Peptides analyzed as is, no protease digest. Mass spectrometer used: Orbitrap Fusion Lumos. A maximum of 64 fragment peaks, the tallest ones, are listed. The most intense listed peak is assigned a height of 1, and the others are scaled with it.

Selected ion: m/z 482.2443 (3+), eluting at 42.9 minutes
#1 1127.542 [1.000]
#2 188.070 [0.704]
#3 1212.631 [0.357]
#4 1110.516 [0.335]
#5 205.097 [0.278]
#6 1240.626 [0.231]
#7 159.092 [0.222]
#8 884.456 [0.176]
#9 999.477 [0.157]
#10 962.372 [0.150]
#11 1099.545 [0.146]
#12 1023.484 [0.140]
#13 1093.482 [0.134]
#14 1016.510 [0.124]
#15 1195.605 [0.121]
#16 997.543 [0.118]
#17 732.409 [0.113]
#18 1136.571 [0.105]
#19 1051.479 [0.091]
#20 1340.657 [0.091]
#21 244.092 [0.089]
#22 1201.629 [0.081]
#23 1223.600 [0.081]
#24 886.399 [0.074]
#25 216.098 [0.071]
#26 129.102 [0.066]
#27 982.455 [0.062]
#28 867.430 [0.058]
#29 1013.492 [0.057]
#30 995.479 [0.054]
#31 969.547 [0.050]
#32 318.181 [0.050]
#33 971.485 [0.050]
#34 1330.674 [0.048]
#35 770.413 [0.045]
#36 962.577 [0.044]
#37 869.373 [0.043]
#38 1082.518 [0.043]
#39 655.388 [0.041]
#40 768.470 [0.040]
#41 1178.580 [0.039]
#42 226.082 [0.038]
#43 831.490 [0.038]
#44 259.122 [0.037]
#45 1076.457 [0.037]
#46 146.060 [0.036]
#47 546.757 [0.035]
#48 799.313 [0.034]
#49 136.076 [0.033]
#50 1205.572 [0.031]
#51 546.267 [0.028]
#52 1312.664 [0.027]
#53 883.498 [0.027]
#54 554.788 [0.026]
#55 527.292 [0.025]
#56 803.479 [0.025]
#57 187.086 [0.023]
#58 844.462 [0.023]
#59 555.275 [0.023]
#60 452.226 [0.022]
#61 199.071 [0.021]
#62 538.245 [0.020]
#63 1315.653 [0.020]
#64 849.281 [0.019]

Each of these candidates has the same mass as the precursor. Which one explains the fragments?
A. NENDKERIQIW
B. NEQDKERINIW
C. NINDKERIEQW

The answer is A. Number of matched b and y ions: 10 for A, 8 for B and 3 for C.

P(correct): 99%
Peak annotations: 205.097 y(1); 318.181 y(2); 844.462 y(6); 1201.629 y(9); 1330.674 y(10); 244.092 b(2); 886.399 b(7); 999.477 b(8); 1127.542 b(9); 1240.626 b(10); 187.086 y(1)-H2O; 1312.664 y(10)-H2O; 226.082 b(2)-H2O; 869.373 b(7)-NH3; 982.455 b(8)-NH3; 1110.516 b(9)-NH3; 1223.600 b(10)-NH3; 216.098 a(2); 971.485 a(8); 1099.545 a(9); 1212.631 a(10); 527.292 internal ERIQ; 159.092 immonium W